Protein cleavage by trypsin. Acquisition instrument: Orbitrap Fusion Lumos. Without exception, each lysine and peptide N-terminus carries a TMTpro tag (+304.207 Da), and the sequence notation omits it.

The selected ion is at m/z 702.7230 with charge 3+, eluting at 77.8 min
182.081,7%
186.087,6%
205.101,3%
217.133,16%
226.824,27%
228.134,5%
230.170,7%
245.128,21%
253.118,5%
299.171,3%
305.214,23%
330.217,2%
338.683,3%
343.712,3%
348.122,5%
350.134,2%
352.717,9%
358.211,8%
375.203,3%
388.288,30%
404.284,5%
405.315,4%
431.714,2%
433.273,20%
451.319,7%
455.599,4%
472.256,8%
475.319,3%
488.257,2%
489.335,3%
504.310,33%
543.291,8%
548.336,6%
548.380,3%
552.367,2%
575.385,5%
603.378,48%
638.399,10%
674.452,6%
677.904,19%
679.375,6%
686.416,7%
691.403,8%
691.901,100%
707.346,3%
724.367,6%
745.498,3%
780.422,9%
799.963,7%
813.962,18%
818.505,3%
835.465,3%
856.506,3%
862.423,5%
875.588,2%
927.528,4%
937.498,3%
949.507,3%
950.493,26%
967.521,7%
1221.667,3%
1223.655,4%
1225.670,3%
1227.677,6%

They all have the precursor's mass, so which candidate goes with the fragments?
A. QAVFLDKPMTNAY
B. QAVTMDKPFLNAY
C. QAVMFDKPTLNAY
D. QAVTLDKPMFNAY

Choose B, QAVTMDKPFLNAY. Matched b and y fragment ions: 6 for A, 11 for B, 8 for C and 6 for D.

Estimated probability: 0.99
Peak identities:
182.081  y1
253.118  y2
724.367  y6
433.273  b1
504.310  b2
603.378  b3
835.465  b5
950.493  b6
691.901  b7^2
813.962  b9^2
927.528  b11^2
350.134  y3-NH3
707.346  y6-NH3
686.416  b4-H2O
575.385  a3
186.087  int(NA)
217.133  int(PF-CO)
228.134  int(LN)
245.128  int(PF)
299.171  int(LNA)
348.122  int(TMD)
358.211  int(PFL)
375.203  int(FLN)
472.256  int(PFLN)
543.291  int(PFLNA)
548.336  int(DK)
679.375  int(MDK)
780.422  int(TMDK)
305.214  tag ion